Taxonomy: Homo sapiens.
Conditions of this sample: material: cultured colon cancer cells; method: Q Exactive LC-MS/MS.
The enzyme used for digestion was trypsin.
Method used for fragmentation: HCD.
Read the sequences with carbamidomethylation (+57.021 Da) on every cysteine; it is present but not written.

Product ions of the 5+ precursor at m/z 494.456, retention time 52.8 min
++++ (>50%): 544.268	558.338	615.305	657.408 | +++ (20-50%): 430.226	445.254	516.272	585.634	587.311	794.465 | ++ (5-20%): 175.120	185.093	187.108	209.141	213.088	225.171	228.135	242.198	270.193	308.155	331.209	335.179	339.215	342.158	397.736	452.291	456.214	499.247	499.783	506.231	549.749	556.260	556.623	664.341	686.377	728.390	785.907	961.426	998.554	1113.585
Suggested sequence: RICNAVSPDKDVDGFHVINVGR [99%]
Modifications: only the fixed ones
Chemical formula: C105H170N34O33S
Explained intensity: 87%
Source protein: Bifunctional methylenetetrahydrofolate dehydrogenase/cyclohydrolase, mitochondrial (MTHFD2, P13995)
Organism: Homo sapiens
Precursor neutral mass: 2467.244 Da
Residues the ladder does not order: R1-I2, D11-V12, G14-F15, V20-G21
Peak identities: 175.120 (y1), 185.093 (int. SP), 187.108 (int. VS), 213.088 (int. PD), 228.135 (int. IN), 242.198 (a2), 270.193 (b2), 308.155 (b5 2+), 331.209 (y3), 342.158 (int. GFH), 397.736 (y7 2+), 430.226 (b3), 445.254 (y4), 456.214 (int. PDKD), 499.783 (y9 2+), 516.272 (a4), 544.268 (b4), 556.623 (y15 3+), 558.338 (y5), 585.634 (y16 3+), 587.311 (a5), 615.305 (b5), 657.408 (y6), 664.341 (y12 2+), 728.390 (y13 2+), 785.907 (y14 2+), 794.465 (y7), 998.554 (y9), 1113.585 (y10)